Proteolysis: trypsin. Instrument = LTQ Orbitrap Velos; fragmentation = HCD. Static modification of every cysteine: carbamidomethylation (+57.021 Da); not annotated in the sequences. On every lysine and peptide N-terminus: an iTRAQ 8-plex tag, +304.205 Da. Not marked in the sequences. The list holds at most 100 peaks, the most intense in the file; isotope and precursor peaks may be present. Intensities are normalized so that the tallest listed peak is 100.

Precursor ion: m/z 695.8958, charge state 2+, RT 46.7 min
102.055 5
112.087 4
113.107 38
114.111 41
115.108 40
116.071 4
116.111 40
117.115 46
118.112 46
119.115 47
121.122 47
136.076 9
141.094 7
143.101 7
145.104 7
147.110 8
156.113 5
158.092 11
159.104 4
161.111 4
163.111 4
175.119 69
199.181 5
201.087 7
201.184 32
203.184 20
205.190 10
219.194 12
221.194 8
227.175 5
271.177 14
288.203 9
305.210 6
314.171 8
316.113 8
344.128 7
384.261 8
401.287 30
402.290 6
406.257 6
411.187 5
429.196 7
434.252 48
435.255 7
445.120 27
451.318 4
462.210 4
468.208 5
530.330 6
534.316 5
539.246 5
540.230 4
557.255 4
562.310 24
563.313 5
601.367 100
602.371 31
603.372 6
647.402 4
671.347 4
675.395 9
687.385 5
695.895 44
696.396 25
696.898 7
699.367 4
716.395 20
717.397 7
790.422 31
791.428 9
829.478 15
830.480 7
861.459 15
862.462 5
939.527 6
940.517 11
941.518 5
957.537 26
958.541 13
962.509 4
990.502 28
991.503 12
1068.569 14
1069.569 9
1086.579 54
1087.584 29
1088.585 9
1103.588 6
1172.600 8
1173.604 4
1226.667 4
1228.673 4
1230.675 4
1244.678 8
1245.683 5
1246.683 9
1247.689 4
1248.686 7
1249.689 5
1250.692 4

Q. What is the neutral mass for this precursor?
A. Mass (neutral) 1389.777 Da, computed as (m/z − 1.00728) × 2.

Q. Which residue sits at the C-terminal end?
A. R, that is, arginine.

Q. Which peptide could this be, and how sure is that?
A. EQLDAELLR (99%)

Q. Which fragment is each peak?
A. 601.367 y5, 175.119 y1, 434.252 b1, 119.115 tag reporter, 121.122 tag reporter, 117.115 tag reporter, 118.112 tag reporter, 695.895 prec 2+, 114.111 tag reporter, 115.108 tag reporter, 116.111 tag reporter, 113.107 tag reporter, 602.371 y5 isotope, 790.422 b4, 401.287 y3, 990.502 b6, 957.537 y8, 696.396 prec 2+ isotope, 562.310 b2, 716.395 y6, 829.478 y7, 861.459 b5, 271.177 y2-NH3, 958.541 y8 isotope, 991.503 b6 isotope, 940.517 y8-NH3, 158.092 y1-NH3, 791.428 b4 isotope, 288.203 y2, 675.395 b3, 316.113 DAE internal, 384.261 y3-NH3, 314.171 AEL internal, 696.898 prec 2+ 2nd isotope, 717.397 y6 isotope, 429.196 LDAE internal, 201.087 AE internal, 830.480 y7 isotope, 435.255 b1 isotope, 1103.588 b7, 305.210 tag ion, 402.290 y3 isotope, 406.257 a1, 939.527 y8-H2O, 530.330 y4, 603.372 y5 2nd isotope, 102.055 imm. E, 563.313 b2 isotope, 534.316 a2, 687.385 prec-NH3 2+, 862.462 b5 isotope, 941.518 y8-NH3 isotope, 227.175 LL internal, 199.181 LL-CO internal, 962.509 a6, 647.402 a3, 699.367 y6-NH3, 112.087 imm. R-NH3

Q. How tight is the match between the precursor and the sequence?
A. The m/z calculates to 695.8958, so the error is 0.0 ppm.

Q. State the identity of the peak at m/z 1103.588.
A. It is b7 at m/z 1103.588: the first 7 residues (EQLDAEL), charge 1+.

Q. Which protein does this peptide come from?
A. DNA-directed RNA polymerase subunit (Polr1f, D4ADH7, Rattus norvegicus), residues 73 to 81.